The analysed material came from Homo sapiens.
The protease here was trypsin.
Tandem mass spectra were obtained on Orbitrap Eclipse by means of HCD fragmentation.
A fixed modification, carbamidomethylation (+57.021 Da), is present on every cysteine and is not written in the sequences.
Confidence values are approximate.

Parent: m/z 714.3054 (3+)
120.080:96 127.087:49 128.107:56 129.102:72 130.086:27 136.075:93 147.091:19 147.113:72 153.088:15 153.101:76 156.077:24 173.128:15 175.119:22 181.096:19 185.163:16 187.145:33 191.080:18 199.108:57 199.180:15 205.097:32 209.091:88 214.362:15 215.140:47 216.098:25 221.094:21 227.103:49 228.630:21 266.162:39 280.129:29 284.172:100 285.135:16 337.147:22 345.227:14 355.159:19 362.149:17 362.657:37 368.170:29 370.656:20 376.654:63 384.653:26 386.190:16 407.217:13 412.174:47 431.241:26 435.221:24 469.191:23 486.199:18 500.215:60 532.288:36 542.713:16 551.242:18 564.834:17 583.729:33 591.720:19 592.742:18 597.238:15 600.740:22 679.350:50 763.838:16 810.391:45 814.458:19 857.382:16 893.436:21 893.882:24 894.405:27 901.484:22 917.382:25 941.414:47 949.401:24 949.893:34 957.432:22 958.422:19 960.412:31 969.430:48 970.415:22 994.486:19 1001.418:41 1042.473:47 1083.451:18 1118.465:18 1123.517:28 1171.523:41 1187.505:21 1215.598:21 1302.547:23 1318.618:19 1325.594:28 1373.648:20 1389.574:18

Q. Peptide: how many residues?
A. Length: 17 residues.

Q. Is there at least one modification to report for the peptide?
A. Yes, the peptide has acetylation on the N-terminus and oxidation on M8.

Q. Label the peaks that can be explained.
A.
- y2+, 284.17
- Imm-F, 120.08
- b2-H2O+, 209.09
- y1-H2O+, 129.10
- y1+, 147.11
- b6++, 376.65
- a2+, 199.11
- y5+, 679.35
- b2+, 227.10
- b7++, 412.17
- y8+, 1042.47
- y6+, 810.39
- y9+, 1171.52
- y16++, 1001.42
- y2-H2O+, 266.16
- y4+, 532.29
- y11-CH4SO+, 1325.59
- y1-NH3+, 130.09
- y3+, 431.24
- y15-NH3++, 949.40
- y14++, 893.88
- b10++, 600.74
- b3-H2O+, 337.15
- b10-H2O++, 591.72
- b3+, 355.16
- y11+, 1389.57
- b4+, 486.20
- y12++, 763.84
- b5-H2O+, 597.24

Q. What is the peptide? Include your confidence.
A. [Acetyl]-PSQMEHAM[Oxidation]ETMMFTFHK
Probability correct: 0.85
Other contenders: [Acetyl]-PSQMEHAMETM[Oxidation]MFTFHK [0.15]
Same sequence; the site is what is uncertain.

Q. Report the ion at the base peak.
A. Peak m/z 284.172 -> y2+: the last 2 residues (HK), charge 1+.

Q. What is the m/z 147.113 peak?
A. m/z 147.113 corresponds to y1+, i.e. the last residue (K), charge 1+.

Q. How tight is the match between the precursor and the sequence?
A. Against the calculated m/z of 714.3035, the error is +2.7 ppm.

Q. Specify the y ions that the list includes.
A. y1, y2, y3, y4, y5, y6, y8, y9, y11, y12, y14 and y16.